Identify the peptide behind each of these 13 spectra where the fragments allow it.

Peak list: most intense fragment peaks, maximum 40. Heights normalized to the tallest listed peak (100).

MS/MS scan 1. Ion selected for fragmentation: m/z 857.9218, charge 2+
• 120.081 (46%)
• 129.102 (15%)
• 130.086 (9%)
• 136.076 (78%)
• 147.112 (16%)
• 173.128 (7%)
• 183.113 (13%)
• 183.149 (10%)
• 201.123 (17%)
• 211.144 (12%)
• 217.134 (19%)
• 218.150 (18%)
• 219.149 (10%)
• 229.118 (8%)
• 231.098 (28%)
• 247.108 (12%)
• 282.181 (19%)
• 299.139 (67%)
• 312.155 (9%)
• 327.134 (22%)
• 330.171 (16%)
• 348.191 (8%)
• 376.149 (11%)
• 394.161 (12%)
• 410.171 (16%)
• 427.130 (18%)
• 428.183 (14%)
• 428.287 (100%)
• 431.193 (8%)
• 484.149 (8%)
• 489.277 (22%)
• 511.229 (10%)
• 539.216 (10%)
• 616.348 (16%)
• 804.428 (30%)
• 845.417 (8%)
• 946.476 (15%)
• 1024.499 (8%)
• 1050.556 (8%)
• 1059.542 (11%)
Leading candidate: YYTEVITNN[Deamidated]GMPLAK, fairly confident / YYTEVITN[Deamidated]NGMPLAK, doubtful
Formula: C77H119N17O25S
Cleavages seen: 8 of 14
Observed mass: 1713.829 Da
Identified fragments (first sequence):
m/z 129.102: y1-H2O
m/z 130.086: y1-NH3
m/z 136.076: immonium Y
m/z 147.112: y1
m/z 183.149: int. PL-CO
m/z 201.123: y2-NH3
m/z 211.144: int. PL
m/z 218.150: y2
m/z 229.118: int. EV
m/z 231.098: int. TE
m/z 282.181: int. PLA
m/z 299.139: a2
m/z 327.134: b2
m/z 376.149: int. YTE-H2O
m/z 394.161: int. YTE
m/z 410.171: b3-H2O
m/z 428.183: b3
m/z 428.287: y4
m/z 539.216: b4-H2O
m/z 616.348: y6
m/z 845.417: y8
m/z 1059.542: y10

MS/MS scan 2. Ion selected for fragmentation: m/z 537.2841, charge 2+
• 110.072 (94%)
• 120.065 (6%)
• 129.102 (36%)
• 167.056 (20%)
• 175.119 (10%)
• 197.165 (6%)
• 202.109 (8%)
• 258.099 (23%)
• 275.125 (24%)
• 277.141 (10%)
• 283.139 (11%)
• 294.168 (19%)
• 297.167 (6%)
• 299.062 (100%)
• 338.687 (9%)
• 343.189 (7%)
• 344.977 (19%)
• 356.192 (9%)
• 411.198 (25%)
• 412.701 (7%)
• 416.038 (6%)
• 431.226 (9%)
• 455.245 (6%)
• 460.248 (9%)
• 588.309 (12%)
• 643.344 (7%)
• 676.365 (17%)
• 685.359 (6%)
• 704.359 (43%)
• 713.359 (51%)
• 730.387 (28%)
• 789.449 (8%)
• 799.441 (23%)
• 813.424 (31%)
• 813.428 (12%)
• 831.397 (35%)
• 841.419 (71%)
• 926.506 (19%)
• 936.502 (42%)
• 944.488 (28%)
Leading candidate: HHRPGQQIT, confident
Formula: C45H72N18O13
Cleavages seen: 6 of 8
Observed mass: 1072.554 Da
Identified fragments:
m/z 110.072: immonium H
m/z 120.065: y1
m/z 275.125: b2
m/z 283.139: int. PGQ
m/z 411.198: int. PGQQ
m/z 412.701: b7-NH3²⁺
m/z 431.226: b3
m/z 643.344: y6
m/z 713.359: b6
m/z 799.441: y7
m/z 813.424: a7
m/z 841.419: b7
m/z 936.502: y8

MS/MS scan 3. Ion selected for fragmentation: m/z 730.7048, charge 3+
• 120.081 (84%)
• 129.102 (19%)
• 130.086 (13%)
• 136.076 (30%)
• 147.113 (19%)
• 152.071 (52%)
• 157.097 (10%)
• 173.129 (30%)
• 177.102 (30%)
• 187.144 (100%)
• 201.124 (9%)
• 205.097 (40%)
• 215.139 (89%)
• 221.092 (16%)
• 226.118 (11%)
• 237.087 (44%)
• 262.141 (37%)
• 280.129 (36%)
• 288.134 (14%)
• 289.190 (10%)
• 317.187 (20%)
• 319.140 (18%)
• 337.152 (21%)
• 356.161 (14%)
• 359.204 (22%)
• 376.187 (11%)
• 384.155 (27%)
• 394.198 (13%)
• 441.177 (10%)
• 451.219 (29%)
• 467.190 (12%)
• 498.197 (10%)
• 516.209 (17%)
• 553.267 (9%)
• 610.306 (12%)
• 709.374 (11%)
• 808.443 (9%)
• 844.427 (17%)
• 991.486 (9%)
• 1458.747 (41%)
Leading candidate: GFGGVQVSPPNENVVVHNPSR, fairly confident
Formula: C95H148N30O30
Cleavages seen: 7 of 20
Observed mass: 2189.093 Da
Identified fragments:
m/z 120.081: immonium F
m/z 177.102: a2
m/z 205.097: b2
m/z 319.140: b4
m/z 359.204: y3
m/z 610.306: y5
m/z 709.374: y6
m/z 808.443: y7
m/z 1458.747: y13

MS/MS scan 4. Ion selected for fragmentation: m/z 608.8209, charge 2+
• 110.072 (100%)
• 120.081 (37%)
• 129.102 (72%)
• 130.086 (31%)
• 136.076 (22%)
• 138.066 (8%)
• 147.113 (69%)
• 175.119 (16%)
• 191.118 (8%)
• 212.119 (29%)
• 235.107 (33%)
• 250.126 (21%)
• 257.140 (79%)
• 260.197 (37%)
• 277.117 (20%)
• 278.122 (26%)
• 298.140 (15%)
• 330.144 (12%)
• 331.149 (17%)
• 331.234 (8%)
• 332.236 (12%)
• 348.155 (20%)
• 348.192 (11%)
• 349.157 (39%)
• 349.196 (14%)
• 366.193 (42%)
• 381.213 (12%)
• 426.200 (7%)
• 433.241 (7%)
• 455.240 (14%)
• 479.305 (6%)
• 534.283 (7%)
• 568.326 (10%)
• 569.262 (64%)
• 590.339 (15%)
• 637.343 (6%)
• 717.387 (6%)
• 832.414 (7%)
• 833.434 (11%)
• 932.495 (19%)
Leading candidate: HFVALS[Formyl]TNTAK, tentative / HFVALST[Formyl]NTAK, doubtful
Observed mass: 1215.627 Da
Identified fragments (first sequence):
m/z 110.072: immonium H
m/z 120.081: immonium F
m/z 129.102: y1-H2O
m/z 130.086: y1-NH3
m/z 147.113: y1
m/z 257.140: a2
m/z 366.193: b3-H2O
m/z 433.241: y4
m/z 455.240: b4
m/z 534.283: y5
m/z 568.326: b5
m/z 833.434: y8
m/z 932.495: y9

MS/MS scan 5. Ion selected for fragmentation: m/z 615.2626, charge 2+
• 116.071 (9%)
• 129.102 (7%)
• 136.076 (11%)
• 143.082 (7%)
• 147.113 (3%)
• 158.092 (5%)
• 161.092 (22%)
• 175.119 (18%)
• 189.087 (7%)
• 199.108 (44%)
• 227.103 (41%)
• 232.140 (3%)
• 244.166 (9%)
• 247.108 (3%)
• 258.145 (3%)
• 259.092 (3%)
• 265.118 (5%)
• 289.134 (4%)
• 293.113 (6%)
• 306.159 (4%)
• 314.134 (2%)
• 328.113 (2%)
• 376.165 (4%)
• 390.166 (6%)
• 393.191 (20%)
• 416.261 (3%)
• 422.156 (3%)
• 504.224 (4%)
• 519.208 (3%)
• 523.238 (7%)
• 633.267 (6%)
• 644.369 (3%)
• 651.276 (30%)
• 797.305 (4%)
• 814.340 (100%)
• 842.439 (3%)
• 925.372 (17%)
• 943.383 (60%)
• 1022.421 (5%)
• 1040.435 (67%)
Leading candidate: TSPEYEESMR isolated at M+1, confident
Formula: C50H77N13O21S
Cleavages seen: 7 of 9
Observed mass: 1228.511 Da (M+1 peak)
Identified fragments:
m/z 136.076: immonium Y
m/z 158.092: y1-NH3
m/z 161.092: a2
m/z 175.119: y1
m/z 189.087: b2
m/z 199.108: int. PE-CO
m/z 227.103: int. PE
m/z 258.145: a3
m/z 259.092: int. EE
m/z 265.118: int. EY-CO
m/z 289.134: y2-NH3
m/z 293.113: int. EY
m/z 306.159: y2
m/z 314.134: int. SPE
m/z 376.165: y3-NH3
m/z 390.166: int. PEY
m/z 393.191: y3
m/z 422.156: int. EYE
m/z 504.224: y4-H2O
m/z 519.208: int. PEYE
m/z 633.267: y5-H2O
m/z 651.276: y5
m/z 797.305: y6-NH3
m/z 814.340: y6
m/z 925.372: y7-H2O
m/z 943.383: y7
m/z 1022.421: y8-H2O
m/z 1040.435: y8

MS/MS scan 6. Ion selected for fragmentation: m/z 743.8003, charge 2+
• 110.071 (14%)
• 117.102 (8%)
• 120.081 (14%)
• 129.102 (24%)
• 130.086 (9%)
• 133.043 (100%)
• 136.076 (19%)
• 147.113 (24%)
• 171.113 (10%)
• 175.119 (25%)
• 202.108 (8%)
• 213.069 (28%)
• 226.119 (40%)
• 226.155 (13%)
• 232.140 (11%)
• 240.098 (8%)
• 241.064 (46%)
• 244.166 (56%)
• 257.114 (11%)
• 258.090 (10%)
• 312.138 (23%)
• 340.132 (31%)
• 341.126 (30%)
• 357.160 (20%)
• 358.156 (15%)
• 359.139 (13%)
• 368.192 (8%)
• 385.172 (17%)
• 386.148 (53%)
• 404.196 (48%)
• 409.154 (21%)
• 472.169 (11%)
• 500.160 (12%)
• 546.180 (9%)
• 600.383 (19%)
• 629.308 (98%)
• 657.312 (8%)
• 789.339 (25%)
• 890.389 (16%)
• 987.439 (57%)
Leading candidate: C[Pyro-carbamidomethyl]PVC[Carbamidomethyl]PTC[Carbamidomethyl]PQC[Carbamidomethyl]PK, leaning
Observed mass: 1485.586 Da
Identified fragments:
m/z 129.102: y1-H2O
m/z 130.086: y1-NH3
m/z 133.043: immonium C(cam)
m/z 147.113: y1
m/z 213.069: a2
m/z 226.119: int. PQ
m/z 226.155: y2-H2O
m/z 241.064: b2
m/z 244.166: y2
m/z 258.090: int. C[Carbamidomethyl]P
m/z 312.138: a3
m/z 340.132: b3
m/z 341.126: int. C[Carbamidomethyl]PT-H2O
m/z 357.160: int. PVC[Carbamidomethyl]
m/z 359.139: int. C[Carbamidomethyl]PT
m/z 386.148: int. C[Carbamidomethyl]PQ
m/z 404.196: y3
m/z 472.169: a4
m/z 500.160: b4
m/z 546.180: int. C[Carbamidomethyl]PQC[Carbamidomethyl]
m/z 629.308: y5
m/z 789.339: y6
m/z 890.389: y7
m/z 987.439: y8

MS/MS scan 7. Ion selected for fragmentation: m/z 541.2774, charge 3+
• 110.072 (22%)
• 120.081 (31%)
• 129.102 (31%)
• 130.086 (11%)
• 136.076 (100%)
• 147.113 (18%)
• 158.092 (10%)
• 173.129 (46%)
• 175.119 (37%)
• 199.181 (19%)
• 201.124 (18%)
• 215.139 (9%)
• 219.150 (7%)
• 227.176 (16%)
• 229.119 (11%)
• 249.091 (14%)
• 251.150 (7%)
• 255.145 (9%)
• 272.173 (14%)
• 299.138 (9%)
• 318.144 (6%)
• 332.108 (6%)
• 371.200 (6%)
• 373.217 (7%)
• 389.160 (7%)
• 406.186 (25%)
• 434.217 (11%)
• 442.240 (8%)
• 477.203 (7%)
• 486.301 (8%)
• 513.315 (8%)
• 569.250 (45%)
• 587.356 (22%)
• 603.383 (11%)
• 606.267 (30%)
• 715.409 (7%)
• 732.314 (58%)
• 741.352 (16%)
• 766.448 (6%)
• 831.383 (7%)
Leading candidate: TM[Oxidation]VELSQTQTLTPR isolated at M+1, leaning / TM[Oxidation]VELSQ[Deamidated]TQTLTPR, doubtful
Observed mass: 1620.810 Da (M+1 peak)
Identified fragments (first sequence):
m/z 158.092: y1-NH3
m/z 175.119: y1
m/z 249.091: b2
m/z 255.145: y2-NH3
m/z 272.173: y2
m/z 373.217: y3
m/z 477.203: b4
m/z 486.301: y4
m/z 587.356: y5
m/z 715.409: y6

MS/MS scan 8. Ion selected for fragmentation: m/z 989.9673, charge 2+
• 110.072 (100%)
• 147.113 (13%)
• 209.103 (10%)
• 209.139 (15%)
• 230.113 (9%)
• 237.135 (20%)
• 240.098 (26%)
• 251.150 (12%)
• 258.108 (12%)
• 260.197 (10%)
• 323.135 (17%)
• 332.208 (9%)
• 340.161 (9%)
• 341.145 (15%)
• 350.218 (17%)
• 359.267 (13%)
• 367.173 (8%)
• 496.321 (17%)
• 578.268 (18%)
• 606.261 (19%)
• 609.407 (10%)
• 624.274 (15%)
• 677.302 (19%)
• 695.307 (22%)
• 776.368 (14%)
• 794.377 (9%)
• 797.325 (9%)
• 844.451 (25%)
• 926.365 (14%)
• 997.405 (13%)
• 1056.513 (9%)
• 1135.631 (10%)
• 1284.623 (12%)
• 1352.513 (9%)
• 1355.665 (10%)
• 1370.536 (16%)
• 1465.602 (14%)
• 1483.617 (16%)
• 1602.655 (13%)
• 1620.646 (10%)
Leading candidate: Q[Deamidated]QTQHAVEGDC[Carbamidomethyl]DIHVLK, fairly confident / QQTQ[Deamidated]HAVEGDC[Carbamidomethyl]DIHVLK, doubtful
Formula: C82H131N25O30S
Cleavages seen: 10 of 16
Observed mass: 1977.920 Da
Identified fragments (first sequence):
m/z 110.072: immonium H
m/z 147.113: y1
m/z 209.103: int. HA
m/z 209.139: int. HV-CO
m/z 230.113: a2
m/z 237.135: int. HV
m/z 240.098: b2-H2O
m/z 251.150: int. IH
m/z 258.108: b2
m/z 260.197: y2
m/z 341.145: b3-H2O
m/z 350.218: int. IHV
m/z 359.267: y3
m/z 367.173: int. TQH
m/z 496.321: y4
m/z 606.261: b5-H2O
m/z 609.407: y5
m/z 624.274: b5
m/z 677.302: b6-H2O
m/z 695.307: b6
m/z 776.368: b7-H2O
m/z 794.377: b7
m/z 1056.513: y9
m/z 1284.623: y11
m/z 1352.513: b12-H2O
m/z 1355.665: y12
m/z 1370.536: b12
m/z 1465.602: b13-H2O
m/z 1483.617: b13
m/z 1602.655: b14-H2O

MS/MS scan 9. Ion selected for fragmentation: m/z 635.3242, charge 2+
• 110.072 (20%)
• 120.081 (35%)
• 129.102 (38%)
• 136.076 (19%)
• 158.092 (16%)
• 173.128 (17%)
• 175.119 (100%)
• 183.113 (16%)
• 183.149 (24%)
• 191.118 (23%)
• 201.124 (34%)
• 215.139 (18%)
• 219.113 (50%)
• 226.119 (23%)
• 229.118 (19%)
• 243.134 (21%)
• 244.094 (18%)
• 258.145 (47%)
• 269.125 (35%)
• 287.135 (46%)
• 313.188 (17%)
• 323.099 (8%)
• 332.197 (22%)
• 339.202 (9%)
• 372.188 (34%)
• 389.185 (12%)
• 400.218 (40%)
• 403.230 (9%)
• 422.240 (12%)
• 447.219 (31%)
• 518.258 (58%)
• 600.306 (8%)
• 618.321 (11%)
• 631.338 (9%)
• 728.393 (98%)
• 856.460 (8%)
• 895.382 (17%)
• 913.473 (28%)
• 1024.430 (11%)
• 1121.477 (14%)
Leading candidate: LDQGGAPLAGT[Formyl]NK, fairly confident
Formula: C53H88N16O20
Cleavages seen: 7 of 12
Observed mass: 1268.634 Da
Identified fragments:
m/z 129.102: y1-H2O
m/z 201.124: a2
m/z 226.119: int. GAP
m/z 229.118: b2
m/z 339.202: int. GAPL
m/z 372.188: y3-H2O
m/z 400.218: y8²⁺
m/z 447.219: y4
m/z 518.258: y5
m/z 631.338: y6
m/z 728.393: y7
m/z 913.473: y10

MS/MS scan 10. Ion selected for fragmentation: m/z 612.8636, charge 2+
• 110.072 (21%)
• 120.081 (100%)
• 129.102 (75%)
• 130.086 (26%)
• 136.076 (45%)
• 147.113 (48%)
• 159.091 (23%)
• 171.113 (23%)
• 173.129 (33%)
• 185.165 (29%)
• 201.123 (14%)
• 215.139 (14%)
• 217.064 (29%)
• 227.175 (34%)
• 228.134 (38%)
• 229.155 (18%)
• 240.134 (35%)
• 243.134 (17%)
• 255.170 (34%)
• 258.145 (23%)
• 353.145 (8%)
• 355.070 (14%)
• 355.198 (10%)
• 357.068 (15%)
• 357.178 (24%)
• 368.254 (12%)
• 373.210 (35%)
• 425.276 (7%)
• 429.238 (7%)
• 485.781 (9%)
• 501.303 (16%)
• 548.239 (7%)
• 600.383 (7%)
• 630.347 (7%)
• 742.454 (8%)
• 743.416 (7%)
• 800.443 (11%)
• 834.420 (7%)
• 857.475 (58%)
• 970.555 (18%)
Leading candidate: [Formyl]-LILGGLEKPEK, fairly confident
Formula: C56H97N13O17
Cleavages seen: 7 of 10
Observed mass: 1223.713 Da
Identified fragments:
m/z 129.102: y1-H2O
m/z 130.086: y1-NH3
m/z 147.113: y1
m/z 227.175: a2
m/z 228.134: int. LGG
m/z 255.170: b2
m/z 258.145: y2-H2O
m/z 355.198: y3-H2O
m/z 357.178: int. GGLE
m/z 368.254: b3
m/z 373.210: y3
m/z 425.276: b4
m/z 429.238: y8²⁺
m/z 485.781: y9²⁺
m/z 501.303: y4
m/z 630.347: y5
m/z 800.443: y7
m/z 857.475: y8
m/z 970.555: y9

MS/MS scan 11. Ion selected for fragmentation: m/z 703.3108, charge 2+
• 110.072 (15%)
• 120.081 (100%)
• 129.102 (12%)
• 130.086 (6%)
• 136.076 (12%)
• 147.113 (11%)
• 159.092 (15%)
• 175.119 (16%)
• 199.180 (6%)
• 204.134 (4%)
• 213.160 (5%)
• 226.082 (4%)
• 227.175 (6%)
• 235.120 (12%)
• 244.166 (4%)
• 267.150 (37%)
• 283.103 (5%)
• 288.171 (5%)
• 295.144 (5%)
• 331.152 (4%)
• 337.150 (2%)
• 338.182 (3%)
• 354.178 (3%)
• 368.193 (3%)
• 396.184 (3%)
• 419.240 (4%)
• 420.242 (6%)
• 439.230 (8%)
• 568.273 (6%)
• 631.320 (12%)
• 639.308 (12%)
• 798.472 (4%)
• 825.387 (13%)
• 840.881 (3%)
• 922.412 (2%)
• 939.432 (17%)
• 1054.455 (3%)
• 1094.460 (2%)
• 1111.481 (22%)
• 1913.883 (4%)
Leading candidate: FFGN[Deamidated]NWAETYR, confident
Formula: C66H84N16O19
Cleavages seen: 9 of 10
Observed mass: 1404.607 Da
Identified fragments:
m/z 120.081: immonium F
m/z 136.076: immonium Y
m/z 159.092: immonium W
m/z 175.119: y1
m/z 267.150: a2
m/z 295.144: b2
m/z 338.182: y2
m/z 439.230: y3
m/z 568.273: y4
m/z 639.308: y5
m/z 825.387: y6
m/z 922.412: y7-NH3
m/z 939.432: y7
m/z 1054.455: y8
m/z 1094.460: y9-NH3
m/z 1111.481: y9

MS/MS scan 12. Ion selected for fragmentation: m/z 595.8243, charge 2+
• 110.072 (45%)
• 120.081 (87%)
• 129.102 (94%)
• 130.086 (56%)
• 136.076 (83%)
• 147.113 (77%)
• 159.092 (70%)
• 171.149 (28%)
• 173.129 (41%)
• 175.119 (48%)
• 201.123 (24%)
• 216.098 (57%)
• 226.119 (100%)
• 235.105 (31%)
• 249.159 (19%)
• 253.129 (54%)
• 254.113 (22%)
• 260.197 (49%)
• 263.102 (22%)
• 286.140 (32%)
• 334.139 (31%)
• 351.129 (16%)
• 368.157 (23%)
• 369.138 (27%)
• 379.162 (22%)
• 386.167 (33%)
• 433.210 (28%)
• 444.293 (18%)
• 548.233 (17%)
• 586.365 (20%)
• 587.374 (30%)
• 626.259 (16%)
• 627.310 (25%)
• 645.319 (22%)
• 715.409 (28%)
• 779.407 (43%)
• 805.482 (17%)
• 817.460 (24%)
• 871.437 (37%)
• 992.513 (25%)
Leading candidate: [Formyl]-NKDFAVDIIK, tentative
Observed mass: 1189.634 Da
Identified fragments:
m/z 120.081: immonium F
m/z 129.102: y1-H2O
m/z 130.086: y1-NH3
m/z 147.113: y1
m/z 253.129: b2-H2O
m/z 254.113: b2-NH3
m/z 260.197: y2
m/z 286.140: int. AVD
m/z 334.139: int. DFA
m/z 368.157: b3-H2O
m/z 369.138: b3-NH3
m/z 386.167: b3
m/z 433.210: int. DFAV
m/z 587.374: y5
m/z 805.482: y7

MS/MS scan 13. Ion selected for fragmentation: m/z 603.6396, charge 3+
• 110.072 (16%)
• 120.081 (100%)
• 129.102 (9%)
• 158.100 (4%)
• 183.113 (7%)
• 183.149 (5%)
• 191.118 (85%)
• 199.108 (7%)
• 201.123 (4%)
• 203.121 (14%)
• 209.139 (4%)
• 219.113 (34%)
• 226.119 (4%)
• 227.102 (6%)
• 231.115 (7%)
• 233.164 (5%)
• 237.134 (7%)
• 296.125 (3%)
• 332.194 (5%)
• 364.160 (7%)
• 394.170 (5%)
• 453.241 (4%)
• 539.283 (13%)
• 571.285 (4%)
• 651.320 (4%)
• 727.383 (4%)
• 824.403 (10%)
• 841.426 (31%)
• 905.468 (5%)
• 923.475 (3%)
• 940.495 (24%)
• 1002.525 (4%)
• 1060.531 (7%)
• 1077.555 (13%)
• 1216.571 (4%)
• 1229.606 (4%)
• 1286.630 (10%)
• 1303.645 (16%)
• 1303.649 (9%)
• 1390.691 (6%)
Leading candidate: AFLSSPEHVNRPINGNG, confident
Formula: C78H121N25O25
Cleavages seen: 9 of 16
Observed mass: 1807.897 Da
Identified fragments:
m/z 110.072: immonium H
m/z 120.081: immonium F
m/z 183.113: int. LS-H2O
m/z 191.118: a2
m/z 199.108: int. PE-CO
m/z 201.123: int. LS
m/z 209.139: int. HV-CO
m/z 219.113: b2
m/z 227.102: int. PE
m/z 237.134: int. HV
m/z 332.194: b3
m/z 364.160: int. PEH
m/z 539.283: y10²⁺
m/z 571.285: y6
m/z 727.383: y7
m/z 824.403: y8-NH3
m/z 841.426: y8
m/z 923.475: y9-NH3
m/z 940.495: y9
m/z 1060.531: y10-NH3
m/z 1077.555: y10
m/z 1286.630: y12-NH3
m/z 1303.649: y12
m/z 1390.691: y13

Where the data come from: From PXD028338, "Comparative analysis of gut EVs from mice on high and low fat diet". This one is from Mus musculus. Small intestine cultured overnight in EV-depleted RPMI; EVs isolated from the conditioned medium by differential ultracentrifugation and sucrose cushion; FASP trypsin digestion; nano-LC C18 Orbitrap positive-mode data-dependent top-15 HCD MS/MS. Experimental condition: material: small intestine-derived extracellular vesicles; treatment: high-fat diet; extract: ultracentrifugation and sucrose cushion EV pellet. Protease used: trypsin. These spectra were measured on Q Exactive HF.